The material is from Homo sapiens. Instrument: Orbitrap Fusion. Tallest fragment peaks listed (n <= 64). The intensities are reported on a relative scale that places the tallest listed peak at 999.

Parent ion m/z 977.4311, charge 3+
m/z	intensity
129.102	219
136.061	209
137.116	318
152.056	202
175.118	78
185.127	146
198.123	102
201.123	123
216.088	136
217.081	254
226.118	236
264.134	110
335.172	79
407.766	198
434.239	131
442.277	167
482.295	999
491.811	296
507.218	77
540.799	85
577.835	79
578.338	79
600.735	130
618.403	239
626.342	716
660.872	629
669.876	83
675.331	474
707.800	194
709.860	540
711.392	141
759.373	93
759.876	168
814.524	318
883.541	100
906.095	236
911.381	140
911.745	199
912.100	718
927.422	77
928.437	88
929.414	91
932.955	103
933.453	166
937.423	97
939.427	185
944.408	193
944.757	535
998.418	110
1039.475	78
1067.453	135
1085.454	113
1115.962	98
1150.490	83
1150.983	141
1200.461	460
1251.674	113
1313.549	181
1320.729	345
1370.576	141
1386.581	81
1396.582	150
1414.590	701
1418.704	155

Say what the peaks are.
y1 +R[+10.0083] 185.127; y4 +PLS 482.295; y5 +K[+8.0142] 618.403; y7 +PV 814.524; y7 2+ 407.766; y9 2+ +VS[+79.9663] 540.799; b10 1200.461; b10 2+ 600.735; b11 +L 1313.549; b12 +T 1414.590; b12 2+ 707.800; y8-H3PO4 883.541; y8-H3PO4 2+ 442.277; y9-H3PO4 2+ 491.811; y11-H3PO4 2+ 577.835; y13-H3PO4 1418.704; y13-H3PO4 2+ 709.860; b12-H2O 1396.582; a12 1386.581; int(LS) 201.123; y11-H3PO4 2+ iso1 578.338

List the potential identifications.
DNEER[+10.0083]EQSSDLTPS[+79.9663]GDVS[+79.9663]PVK[+8.0142]PLSR[+10.0083]
Confidence in the match: almost certain

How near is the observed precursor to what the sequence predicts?
The calculated m/z equals 977.4319; accordingly, the error equals -0.8 ppm.